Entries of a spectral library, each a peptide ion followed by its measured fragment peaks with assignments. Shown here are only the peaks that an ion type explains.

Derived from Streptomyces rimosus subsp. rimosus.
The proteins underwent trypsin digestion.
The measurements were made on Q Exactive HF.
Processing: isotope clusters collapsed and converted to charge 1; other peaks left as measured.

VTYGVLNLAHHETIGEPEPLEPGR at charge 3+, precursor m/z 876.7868
<peak mz="201.124" i="18"/> "b2"
<peak mz="227.103" i="10"/> "int EP"
<peak mz="322.141" i="6"/> "int TYG"
<peak mz="329.194" i="38"/> "y3"
<peak mz="346.176" i="6"/> "b3-H2O"
<peak mz="421.211" i="15"/> "b4"
<peak mz="458.238" i="6"/> "y4"
<peak mz="668.375" i="78"/> "y6"
<peak mz="859.431" i="6"/> "b16-NH3²⁺"
<peak mz="867.938" i="6"/> "b16²⁺"
<peak mz="894.473" i="100"/> "y8"
<peak mz="1023.516" i="8"/> "y9"
<peak mz="1080.538" i="51"/> "y10"
<peak mz="1193.615" i="15"/> "y11"
<peak mz="1294.675" i="27"/> "y12"
<peak mz="1405.712" i="5"/> "y13-H2O"
<peak mz="1417.736" i="8"/> "b13-H2O"
<peak mz="1423.710" i="21"/> "y13"
<peak mz="1435.745" i="8"/> "b13"
<peak mz="1560.762" i="20"/> "y14"
<peak mz="1697.832" i="20"/> "y15"
<peak mz="1734.881" i="8"/> "b16"
<peak mz="1881.961" i="7"/> "y17"
<peak mz="1995.995" i="23"/> "y18"
<peak mz="2109.077" i="47"/> "y19"
<peak mz="2208.151" i="13"/> "y20"
<peak mz="2265.169" i="49"/> "y21"
<peak mz="2428.228" i="62"/> "y22"
Chance of being right: 0.99

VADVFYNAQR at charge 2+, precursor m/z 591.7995
<peak mz="101.072" i="14"/> "Q immonium"
<peak mz="120.081" i="18"/> "F immonium"
<peak mz="136.076" i="22"/> "Y immonium"
<peak mz="143.118" i="47"/> "a2"
<peak mz="171.113" i="39"/> "b2"
<peak mz="175.119" i="65"/> "y1"
<peak mz="286.140" i="88"/> "b3"
<peak mz="488.259" i="23"/> "y4"
<peak mz="651.323" i="60"/> "y5"
<peak mz="798.389" i="100"/> "y6"
<peak mz="897.457" i="26"/> "y7"
<peak mz="1012.487" i="60"/> "y8"
Chance of being right: 0.99